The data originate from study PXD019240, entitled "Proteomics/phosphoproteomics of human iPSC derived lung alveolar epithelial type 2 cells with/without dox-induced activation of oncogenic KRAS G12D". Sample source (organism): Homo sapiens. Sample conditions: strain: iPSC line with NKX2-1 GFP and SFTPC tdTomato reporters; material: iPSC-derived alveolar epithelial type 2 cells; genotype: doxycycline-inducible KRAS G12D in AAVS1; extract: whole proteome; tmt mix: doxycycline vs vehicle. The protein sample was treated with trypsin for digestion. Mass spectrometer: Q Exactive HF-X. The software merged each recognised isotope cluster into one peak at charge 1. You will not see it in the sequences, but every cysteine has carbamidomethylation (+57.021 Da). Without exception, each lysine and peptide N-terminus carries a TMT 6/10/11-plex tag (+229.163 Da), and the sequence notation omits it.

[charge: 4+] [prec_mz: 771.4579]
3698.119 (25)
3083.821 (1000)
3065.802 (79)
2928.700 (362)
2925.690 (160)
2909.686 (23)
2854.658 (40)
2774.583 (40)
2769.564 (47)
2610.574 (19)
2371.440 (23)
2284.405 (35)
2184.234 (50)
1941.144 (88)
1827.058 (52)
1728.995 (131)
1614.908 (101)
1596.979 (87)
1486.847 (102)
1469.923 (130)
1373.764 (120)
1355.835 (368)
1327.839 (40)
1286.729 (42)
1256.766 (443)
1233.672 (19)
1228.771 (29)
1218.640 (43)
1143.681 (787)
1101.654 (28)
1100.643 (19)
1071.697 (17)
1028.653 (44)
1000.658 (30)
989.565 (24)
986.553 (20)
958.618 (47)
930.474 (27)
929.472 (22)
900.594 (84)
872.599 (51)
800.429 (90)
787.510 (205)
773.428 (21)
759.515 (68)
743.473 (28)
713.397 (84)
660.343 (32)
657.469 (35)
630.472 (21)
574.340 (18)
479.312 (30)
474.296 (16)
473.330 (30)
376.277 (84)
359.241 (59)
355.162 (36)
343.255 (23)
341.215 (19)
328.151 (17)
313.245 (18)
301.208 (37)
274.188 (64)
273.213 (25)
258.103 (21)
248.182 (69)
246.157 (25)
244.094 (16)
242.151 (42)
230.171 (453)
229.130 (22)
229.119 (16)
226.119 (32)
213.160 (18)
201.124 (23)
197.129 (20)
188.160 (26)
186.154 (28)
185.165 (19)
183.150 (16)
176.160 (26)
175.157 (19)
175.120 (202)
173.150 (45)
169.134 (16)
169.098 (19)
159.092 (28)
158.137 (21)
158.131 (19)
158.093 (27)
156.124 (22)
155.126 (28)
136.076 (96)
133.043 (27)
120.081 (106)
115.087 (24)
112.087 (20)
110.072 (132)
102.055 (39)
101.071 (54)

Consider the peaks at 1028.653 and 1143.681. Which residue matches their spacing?
Gap: 115.028 | Match: aspartate (D) | Residue mass: 115.027

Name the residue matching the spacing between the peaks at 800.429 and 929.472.
Observed difference: 129.043. Matching residue: glutamate (E). Residue mass: 129.043.

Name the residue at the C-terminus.
R, that is, arginine.

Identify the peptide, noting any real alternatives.
AKEIGADLVLQISKESPQEIAR (firm, 99%)

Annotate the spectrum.
Imm-Q 101.07, Imm-E 102.06, Imm-R-NH3 112.09, y1-NH3 158.09, y1 175.12, int(LV-CO) 185.17, int(IS) 201.12, int(LV) 213.16, int(PQ) 226.12, int(DL) 229.12, y2-NH3 229.13, cleaved tag 230.17, int(LQ) 242.15, int(GAD) 244.09, y2 246.16, a1 273.21, b1 301.21, int(PQE) 355.16, y3 359.24, b5^2 479.31, int(SKE) 574.34, a2 630.47, y6 713.40, a3 759.52, b3 787.51, y7 800.43, a4 872.60, b4 900.59, y8 929.47, a6 1000.66, b6 1028.65, b7 1143.68, a8 1228.77, b8 1256.77, y9 1286.73, a9 1327.84, b9 1355.84, y10 1373.76, y11 1486.85, b11 1596.98, y12 1614.91, y14 1827.06

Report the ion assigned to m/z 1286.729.
The ion observed at m/z 1286.729 is y9. It represents the last 9 residues (KESPQEIAR), charge 1+.

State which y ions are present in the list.
y1, y2, y3, y6, y7, y8, y9, y10, y11, y12 and y14.